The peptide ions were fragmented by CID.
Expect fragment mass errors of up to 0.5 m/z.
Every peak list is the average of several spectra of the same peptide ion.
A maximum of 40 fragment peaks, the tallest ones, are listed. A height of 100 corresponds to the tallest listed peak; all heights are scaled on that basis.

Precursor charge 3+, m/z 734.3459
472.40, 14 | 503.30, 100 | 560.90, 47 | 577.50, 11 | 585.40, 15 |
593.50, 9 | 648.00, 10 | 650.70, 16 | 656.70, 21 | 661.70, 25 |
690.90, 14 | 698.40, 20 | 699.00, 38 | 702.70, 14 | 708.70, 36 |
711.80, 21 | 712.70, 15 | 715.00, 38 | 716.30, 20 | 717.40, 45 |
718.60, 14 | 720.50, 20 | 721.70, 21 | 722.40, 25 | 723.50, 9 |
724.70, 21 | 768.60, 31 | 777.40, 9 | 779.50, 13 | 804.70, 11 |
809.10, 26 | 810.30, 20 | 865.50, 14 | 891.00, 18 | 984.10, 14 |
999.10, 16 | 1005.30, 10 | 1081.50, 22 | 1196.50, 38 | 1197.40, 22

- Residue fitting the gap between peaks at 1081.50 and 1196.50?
  Here the gap is 115.00, a match for aspartate (D) with its residue mass of 115.03.

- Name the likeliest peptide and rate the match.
  SFWYHNMDDPEGHLIIAR
Match confidence: confident, 99%
Other possibilities: -

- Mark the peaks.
  m/z 472.40: y4
m/z 585.40: y5
m/z 722.40: y6
m/z 779.50: y7
m/z 503.30: y9^2
m/z 560.90: y10^2
m/z 891.00: y15^2
m/z 984.10: y16^2
m/z 656.70: y16^3
m/z 1081.50: b8
m/z 1196.50: b9
m/z 711.80: b11^2
m/z 809.10: b13^2
m/z 865.50: b14^2
m/z 577.50: b14^3
m/z 723.50: y6 13C
m/z 1197.40: b9 13C